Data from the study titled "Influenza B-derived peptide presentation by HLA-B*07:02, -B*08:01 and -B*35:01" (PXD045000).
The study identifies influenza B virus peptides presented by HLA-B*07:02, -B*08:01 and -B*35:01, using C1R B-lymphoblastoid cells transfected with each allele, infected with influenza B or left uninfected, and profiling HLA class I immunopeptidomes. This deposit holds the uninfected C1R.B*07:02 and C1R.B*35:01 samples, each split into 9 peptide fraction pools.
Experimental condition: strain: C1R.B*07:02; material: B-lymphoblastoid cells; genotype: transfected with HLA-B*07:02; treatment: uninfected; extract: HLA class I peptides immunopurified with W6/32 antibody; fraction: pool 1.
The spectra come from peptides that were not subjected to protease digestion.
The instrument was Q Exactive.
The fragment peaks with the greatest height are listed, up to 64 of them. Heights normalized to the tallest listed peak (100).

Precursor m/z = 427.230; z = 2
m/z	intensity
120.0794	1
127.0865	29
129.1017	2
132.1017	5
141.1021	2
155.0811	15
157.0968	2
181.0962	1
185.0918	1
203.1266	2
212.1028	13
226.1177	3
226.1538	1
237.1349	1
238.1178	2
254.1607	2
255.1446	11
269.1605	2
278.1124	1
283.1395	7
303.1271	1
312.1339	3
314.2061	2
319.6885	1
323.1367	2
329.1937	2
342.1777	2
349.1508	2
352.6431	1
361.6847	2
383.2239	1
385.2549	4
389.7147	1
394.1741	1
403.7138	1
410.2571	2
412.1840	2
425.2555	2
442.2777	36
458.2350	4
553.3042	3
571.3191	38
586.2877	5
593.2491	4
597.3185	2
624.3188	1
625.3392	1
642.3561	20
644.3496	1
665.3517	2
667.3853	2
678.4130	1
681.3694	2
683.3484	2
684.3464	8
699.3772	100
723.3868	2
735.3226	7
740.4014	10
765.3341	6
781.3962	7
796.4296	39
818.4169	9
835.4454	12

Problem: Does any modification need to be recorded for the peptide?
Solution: No modification to report.

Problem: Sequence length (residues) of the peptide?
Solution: It has 9 residues.

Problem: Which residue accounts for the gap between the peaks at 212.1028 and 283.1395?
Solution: Gap of 71.0367 observed, consistent with residue mass 71.0371 for alanine (A).

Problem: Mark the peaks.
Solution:
127.0865 a2
132.1017 y1
155.0811 b2
212.1028 b3
226.1177 int PGA
254.1607 int PR
255.1446 a4
283.1395 b4
361.6847 b8(2+)
385.2549 y3
389.7147 y8-H2O(2+)
394.1741 b5-H2O
412.1840 b5
442.2777 y4
553.3042 y5-H2O
571.3191 y5
642.3561 y6
681.3694 y7-H2O
699.3772 y7
796.4296 y8

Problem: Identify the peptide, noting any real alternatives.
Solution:
#1 GPGAEGPRL, very high

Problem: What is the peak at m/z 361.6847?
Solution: The identity of the m/z 361.6847 peak is b8(2+): the first 8 residues (GPGAEGPR), charge 2+.